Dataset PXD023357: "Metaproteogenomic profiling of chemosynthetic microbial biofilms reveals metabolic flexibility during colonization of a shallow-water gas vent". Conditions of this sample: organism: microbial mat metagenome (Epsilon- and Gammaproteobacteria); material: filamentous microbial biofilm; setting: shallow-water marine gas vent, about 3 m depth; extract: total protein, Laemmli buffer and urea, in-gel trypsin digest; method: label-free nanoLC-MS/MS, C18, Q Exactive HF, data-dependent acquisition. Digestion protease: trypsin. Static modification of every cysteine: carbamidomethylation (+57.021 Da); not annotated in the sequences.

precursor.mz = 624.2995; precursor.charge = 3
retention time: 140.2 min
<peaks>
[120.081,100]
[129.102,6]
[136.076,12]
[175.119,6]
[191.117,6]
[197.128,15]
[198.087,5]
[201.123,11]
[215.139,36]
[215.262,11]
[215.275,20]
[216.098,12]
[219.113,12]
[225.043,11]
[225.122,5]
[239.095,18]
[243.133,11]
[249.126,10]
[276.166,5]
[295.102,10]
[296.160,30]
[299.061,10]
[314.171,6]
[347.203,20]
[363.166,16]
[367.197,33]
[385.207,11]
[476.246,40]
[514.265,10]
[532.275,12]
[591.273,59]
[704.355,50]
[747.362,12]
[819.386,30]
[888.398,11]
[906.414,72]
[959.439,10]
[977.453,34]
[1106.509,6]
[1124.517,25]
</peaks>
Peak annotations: 175.119 y1 +R, 276.166 y2 +T, 347.203 y3 +A, 476.246 y4 +E, 591.273 y5 +D, 704.355 y6 +L, 819.386 y7 +D, 906.414 y8 +S, 977.453 y9 +A, 1124.517 y10 +F, 243.133 b2 +EL, 314.171 b3 +A, 385.207 b4 +A, 532.275 b5 +F, 747.362 b7 +SQ, 888.398 y8-H2O, 959.439 y9-H2O, 1106.509 y10-H2O, 225.122 b2-H2O, 296.160 b3-H2O, 367.197 b4-H2O, 514.265 b5-H2O, 215.139 a2, 191.117 internal AF-CO, 198.087 internal SQ-H2O, 216.098 internal SQ, 219.113 internal AF, 363.166 internal FSQ, 120.081 immonium F
ID: ELAAFSQFASDLDEATR - secure, 99%
Mods: none | Elemental formula: C81H123N21O30 | Monoisotopic mass: 1869.8745 Da | Precursor mass error: +1.2 ppm | Explained intensity: 84% | Bond coverage: 14 of 16 | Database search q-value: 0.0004 | Precursor neutral mass: 1869.877 Da | Residues the ladder does not order: E1-L2, S6-Q7